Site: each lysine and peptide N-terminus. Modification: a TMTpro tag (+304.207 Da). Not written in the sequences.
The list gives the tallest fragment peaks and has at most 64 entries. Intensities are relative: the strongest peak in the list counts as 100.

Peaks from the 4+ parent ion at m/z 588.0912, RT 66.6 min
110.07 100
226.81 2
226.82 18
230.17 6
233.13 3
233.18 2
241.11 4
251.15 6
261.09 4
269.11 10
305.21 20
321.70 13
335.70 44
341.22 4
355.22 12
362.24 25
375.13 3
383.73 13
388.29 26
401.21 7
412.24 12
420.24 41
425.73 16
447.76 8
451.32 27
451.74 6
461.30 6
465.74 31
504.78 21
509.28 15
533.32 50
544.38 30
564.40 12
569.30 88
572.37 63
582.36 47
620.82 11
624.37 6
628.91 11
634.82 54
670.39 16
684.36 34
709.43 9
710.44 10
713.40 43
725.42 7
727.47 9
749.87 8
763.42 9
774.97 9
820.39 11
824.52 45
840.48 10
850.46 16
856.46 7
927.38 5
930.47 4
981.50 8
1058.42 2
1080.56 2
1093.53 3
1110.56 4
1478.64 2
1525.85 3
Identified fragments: 564.40 = y2, 727.47 = y3, 824.52 = y4, 628.91 = y5++, 710.44 = y6++, 774.97 = y7++, 840.48 = y8++, 420.24 = b1, 533.32 = b2, 670.39 = b3, 335.70 = b3++, 401.21 = b4++, 930.47 = b5, 465.74 = b5++, 1093.53 = b6, 763.42 = b7++, 509.28 = b7+++, 725.42 = internal-EYK, 856.46 = internal-MEYK, 110.07 = imm(H), 305.21 = whole tag
Proposed peptide: DLHMEYKPYKI (99%)
PTMs: only the fixed ones; Monoisotopic mass: 2348.3384 Da; Precursor error: -1.2 ppm; Backbone bonds with an ion: 9 of 10; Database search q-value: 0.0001; Residues the ladder does not order: K10-I11

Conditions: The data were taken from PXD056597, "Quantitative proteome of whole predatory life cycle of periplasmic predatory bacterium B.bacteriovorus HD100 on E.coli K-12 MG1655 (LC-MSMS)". In terms of species, the sample is from Bdellovibrio bacteriovorus HD100. Sample details: strain: HD100 and K-12 MG1655; material: cell pellet; genotype: wild type; medium: Ca/HEPES buffer. Protease: trypsin. Analysis was carried out on Orbitrap Fusion Lumos.